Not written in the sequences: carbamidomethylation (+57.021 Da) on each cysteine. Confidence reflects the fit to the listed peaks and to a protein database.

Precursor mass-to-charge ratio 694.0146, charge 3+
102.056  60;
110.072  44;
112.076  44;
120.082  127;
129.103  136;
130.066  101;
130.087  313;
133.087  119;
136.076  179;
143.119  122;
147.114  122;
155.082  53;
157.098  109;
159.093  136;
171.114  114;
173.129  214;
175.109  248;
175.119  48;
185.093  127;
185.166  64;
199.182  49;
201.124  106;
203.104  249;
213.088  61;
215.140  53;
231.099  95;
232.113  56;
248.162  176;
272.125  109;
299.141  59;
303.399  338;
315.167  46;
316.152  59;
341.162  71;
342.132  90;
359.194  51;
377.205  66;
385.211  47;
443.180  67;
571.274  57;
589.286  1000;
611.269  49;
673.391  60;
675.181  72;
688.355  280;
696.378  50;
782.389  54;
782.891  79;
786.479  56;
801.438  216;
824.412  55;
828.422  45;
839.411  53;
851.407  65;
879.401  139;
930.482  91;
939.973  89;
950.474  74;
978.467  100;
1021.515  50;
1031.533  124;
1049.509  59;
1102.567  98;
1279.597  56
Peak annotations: none made
Possible sequences: no confident match
Observed mass: 2079.022 Da

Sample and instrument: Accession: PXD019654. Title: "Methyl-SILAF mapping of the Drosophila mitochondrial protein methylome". Sample source (organism): Drosophila melanogaster. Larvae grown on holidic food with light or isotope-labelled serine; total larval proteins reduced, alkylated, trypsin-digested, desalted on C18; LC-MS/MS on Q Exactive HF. The digesting enzyme was trypsin. Fragmentation = HCD.